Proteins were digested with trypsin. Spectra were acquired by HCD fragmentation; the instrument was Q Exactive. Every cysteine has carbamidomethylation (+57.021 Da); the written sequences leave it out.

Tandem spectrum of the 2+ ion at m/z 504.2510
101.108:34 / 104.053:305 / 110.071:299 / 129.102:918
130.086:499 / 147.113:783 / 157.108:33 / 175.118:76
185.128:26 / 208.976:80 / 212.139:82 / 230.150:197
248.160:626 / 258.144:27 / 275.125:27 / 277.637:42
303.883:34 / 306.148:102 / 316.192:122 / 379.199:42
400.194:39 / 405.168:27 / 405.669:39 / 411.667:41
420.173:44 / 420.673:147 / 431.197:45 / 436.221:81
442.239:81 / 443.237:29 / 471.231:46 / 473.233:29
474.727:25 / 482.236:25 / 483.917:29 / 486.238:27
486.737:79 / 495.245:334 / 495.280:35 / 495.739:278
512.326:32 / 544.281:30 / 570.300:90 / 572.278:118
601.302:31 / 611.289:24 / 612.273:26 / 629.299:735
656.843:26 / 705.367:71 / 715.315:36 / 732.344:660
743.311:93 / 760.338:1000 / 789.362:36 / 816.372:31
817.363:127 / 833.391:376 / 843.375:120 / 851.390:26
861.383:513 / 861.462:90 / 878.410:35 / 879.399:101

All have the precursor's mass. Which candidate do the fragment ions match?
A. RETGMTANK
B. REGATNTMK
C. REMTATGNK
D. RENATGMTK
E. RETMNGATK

Answer D: RENATGMTK.

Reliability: confident
Fragment annotation: 101.108 = K immonium, 104.053 = M immonium, 129.102 = y1-H2O, 130.086 = y1-NH3, 147.113 = y1, 230.150 = y2-H2O, 248.160 = y2, 277.637 = b5-H2O^2, 306.148 = b6-H2O^2, 379.199 = y3, 400.194 = b3, 431.197 = b8^2, 436.221 = y4, 443.237 = a4, 471.231 = b4, 495.245 = parent-H2O^2, 495.739 = parent-NH3^2, 544.281 = a5, 572.278 = b5, 601.302 = a6, 611.289 = b6-H2O, 612.273 = b6-NH3, 629.299 = b6, 732.344 = a7, 743.311 = b7-NH3, 760.338 = b7, 833.391 = a8, 843.375 = b8-H2O, 851.390 = y8, 861.383 = b8